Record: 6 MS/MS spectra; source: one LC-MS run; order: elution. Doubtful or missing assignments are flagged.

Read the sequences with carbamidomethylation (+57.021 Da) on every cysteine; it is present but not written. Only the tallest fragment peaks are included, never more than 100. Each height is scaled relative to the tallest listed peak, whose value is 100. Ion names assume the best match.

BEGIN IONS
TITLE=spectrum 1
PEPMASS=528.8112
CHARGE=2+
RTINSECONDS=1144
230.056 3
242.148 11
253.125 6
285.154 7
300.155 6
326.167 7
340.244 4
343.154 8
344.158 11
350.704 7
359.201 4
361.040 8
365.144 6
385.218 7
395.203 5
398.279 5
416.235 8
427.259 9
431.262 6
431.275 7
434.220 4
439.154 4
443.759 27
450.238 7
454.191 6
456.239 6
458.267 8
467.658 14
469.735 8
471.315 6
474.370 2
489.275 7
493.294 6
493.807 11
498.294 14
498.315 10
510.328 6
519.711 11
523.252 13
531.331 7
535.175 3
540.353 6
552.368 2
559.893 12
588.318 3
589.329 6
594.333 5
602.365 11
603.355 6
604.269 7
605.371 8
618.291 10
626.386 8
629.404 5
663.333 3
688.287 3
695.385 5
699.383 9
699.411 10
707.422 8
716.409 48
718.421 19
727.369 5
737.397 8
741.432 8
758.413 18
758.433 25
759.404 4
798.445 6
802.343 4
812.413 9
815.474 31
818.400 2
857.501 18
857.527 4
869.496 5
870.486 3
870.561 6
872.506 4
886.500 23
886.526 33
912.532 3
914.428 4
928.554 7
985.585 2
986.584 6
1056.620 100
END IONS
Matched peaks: 489.275 y4 | 602.365 y5 +I | 716.409 y6 +N | 815.474 y7 +V | 886.500 y8 +A | 443.759 y8++ | 985.585 y9 +V | 493.294 y9++ | 242.148 b3 +AVA | 699.383 y6-NH3 | 798.445 y7-NH3 | 869.496 y8-NH3 | 707.422 b7-NH3 | 1056.620 parent | 285.154 int(AVN)
Assignment: AVAVNIRGEK
Conf.: 99%
Error: -0.8 ppm | Neutral mass: 1055.608 Da

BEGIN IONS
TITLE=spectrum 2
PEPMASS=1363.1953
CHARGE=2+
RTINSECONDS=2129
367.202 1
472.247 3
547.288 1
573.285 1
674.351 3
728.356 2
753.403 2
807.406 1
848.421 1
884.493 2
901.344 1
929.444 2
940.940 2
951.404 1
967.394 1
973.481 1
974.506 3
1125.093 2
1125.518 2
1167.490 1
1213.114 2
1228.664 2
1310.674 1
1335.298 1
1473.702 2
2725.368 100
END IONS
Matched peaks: 472.247 y4 | 674.351 y6 +TT | 973.481 y9 +PAM | 753.403 b8 | 1228.664 b13 | 2725.368 parent
Assignment: LSTPPASVVTSTSPTPSAAPAMTTPAER
Conf.: 60%
Other possibilities: something else (40%)
Neutral mass: 2724.376 Da

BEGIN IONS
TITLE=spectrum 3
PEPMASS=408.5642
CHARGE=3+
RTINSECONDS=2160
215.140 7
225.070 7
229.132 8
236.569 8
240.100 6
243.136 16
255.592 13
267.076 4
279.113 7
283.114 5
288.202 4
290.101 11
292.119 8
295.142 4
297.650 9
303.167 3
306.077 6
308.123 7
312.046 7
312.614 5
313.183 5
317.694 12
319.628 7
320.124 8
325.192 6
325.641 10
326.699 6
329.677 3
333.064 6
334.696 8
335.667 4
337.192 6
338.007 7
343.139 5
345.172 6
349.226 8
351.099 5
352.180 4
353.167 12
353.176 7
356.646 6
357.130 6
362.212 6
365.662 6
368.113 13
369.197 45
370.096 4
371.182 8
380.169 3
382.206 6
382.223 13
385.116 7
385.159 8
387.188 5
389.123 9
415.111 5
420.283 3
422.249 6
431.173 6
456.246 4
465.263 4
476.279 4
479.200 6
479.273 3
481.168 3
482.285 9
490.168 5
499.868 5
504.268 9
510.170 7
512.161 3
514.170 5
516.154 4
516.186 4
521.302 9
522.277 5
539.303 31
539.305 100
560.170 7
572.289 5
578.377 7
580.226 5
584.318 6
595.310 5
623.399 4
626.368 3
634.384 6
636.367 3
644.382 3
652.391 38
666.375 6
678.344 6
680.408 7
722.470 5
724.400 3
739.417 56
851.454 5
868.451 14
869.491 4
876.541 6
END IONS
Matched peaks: 369.197 y3 +GHR | 482.285 y4 +L | 539.305 y5 +G | 652.391 y6 +L | 326.699 y6++ | 739.417 y7 +S | 868.451 y8 +E | 243.136 b2 +EL | 572.289 b5 +LES | 465.263 y4-NH3 | 522.277 y5-NH3 | 851.454 y8-NH3 | 724.400 b7-H2O | 215.140 a2 | 387.188 int(ESLG)
Assignment: ELLESLGLGHR
Conf.: 99%
Error: +3.1 ppm | Neutral mass: 1222.671 Da

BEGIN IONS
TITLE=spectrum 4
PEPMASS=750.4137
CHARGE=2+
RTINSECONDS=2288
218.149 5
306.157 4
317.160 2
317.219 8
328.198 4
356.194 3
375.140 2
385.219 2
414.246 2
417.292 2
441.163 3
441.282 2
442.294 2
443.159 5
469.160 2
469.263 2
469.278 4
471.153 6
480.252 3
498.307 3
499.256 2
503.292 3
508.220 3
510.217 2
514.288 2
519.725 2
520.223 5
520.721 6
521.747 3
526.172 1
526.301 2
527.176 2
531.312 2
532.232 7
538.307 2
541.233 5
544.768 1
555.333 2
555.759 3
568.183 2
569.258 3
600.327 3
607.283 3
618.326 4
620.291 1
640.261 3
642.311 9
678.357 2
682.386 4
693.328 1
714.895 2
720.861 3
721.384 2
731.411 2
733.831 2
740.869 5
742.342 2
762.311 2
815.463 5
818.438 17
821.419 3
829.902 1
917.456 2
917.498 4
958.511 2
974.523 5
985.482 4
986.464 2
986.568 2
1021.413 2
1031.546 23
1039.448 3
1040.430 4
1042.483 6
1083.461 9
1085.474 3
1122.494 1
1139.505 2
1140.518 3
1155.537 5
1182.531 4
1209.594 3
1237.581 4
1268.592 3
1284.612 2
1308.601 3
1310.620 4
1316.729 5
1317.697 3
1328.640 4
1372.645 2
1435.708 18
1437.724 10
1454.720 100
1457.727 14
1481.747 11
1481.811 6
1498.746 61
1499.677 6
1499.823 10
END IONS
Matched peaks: 503.292 y4 | 618.326 y5 +D | 731.411 y6 +L | 818.438 y7 +S | 917.498 y8 +V | 974.523 y9 +G | 1031.546 y10 +G | 714.895 y15++ | 356.194 b5 | 469.278 b6 +L | 526.301 b7 +G | 682.386 b9 +GV | 328.198 a5 | 441.282 a6 | 498.307 a7 | 1499.823 parent
Assignment: ALGGGLGGVSLDNTLR
Conf.: 90%
Error: +1.7 ppm | Neutral mass: 1498.813 Da

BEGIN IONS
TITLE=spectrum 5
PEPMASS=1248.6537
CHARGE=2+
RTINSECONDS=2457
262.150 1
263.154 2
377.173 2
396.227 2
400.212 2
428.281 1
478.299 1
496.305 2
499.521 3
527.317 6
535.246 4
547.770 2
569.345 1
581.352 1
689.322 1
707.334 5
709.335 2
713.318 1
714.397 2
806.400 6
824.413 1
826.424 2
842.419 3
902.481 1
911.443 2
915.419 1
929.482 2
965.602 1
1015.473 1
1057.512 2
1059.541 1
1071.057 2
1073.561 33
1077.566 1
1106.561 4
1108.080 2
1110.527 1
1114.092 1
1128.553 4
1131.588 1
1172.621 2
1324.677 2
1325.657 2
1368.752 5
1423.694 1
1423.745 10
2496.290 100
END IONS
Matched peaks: 262.150 y2 +SR | 377.173 y3 +D | 535.246 y5 +GT | 707.334 y7 +TA | 806.400 y8 +V | 1073.561 y11 +PGL | 1172.621 y12 +V | 1368.752 y14 +PV | 1077.566 y22++ | 527.317 b6 | 842.419 b9 +ADE | 1057.512 b11 +SQ | 1128.553 b12 +A | 1324.677 b14 +PV | 1423.745 b15 +V | 689.322 y7-H2O | 824.413 b9-H2O | 911.443 b10-H2O | 1110.527 b12-H2O | 2496.290 parent | 396.227 int(QAPV)
Assignment: TLAGLAADESQAPVVPGLVTAGTDSR
Conf.: 90%
Error: +2.4 ppm | Neutral mass: 2495.293 Da

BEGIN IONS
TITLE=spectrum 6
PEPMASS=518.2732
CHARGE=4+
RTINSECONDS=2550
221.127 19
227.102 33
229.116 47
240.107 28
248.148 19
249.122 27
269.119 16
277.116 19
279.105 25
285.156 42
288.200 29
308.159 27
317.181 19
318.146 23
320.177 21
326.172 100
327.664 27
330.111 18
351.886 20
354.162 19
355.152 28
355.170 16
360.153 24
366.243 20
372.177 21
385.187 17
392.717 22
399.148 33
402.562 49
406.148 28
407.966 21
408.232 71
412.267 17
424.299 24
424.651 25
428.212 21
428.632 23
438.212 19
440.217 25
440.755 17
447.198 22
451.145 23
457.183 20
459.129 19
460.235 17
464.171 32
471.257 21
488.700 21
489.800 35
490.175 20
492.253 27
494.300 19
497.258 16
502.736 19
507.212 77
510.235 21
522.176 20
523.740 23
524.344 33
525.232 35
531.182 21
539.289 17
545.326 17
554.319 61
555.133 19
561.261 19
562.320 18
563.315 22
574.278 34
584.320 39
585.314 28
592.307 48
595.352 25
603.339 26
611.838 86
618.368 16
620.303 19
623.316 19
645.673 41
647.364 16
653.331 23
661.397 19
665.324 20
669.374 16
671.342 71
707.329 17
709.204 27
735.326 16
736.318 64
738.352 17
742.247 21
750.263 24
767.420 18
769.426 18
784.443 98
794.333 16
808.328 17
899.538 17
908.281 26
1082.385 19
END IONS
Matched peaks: 412.267 y3 +HKK | 584.320 y5 +GD | 671.342 y6 +S | 784.443 y7 +L | 392.717 y7++ | 563.315 y10++ +EVL | 611.838 y11++ +P | 408.232 y11+++ | 249.122 b2 +TF | 507.212 b4 +EE | 620.303 b5 +L | 735.326 b6 +D | 653.331 y6-H2O | 327.664 y6-NH3++ | 440.755 y8-NH3++ | 554.319 y10-H2O++ | 603.339 y11-NH3++ | 360.153 b3-H2O | 221.127 a2 | 707.329 a6 | 326.172 int(DIP) | 372.177 int(EEL) | 438.212 int(GDHK)
Assignment: TFEELDIPEVLLSGDHKK
Conf.: 99%
Error: -2.1 ppm | Neutral mass: 2069.064 Da

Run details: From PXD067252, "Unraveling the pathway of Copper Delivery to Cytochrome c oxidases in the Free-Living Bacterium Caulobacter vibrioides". Organism(s): Caulobacter vibrioides NA1000. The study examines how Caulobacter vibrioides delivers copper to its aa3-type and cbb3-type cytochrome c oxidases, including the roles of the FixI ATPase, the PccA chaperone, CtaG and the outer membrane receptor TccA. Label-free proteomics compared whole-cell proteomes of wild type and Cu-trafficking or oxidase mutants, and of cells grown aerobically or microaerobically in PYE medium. Protein digestion was performed with trypsin. Spectrometer: timsTOF Pro.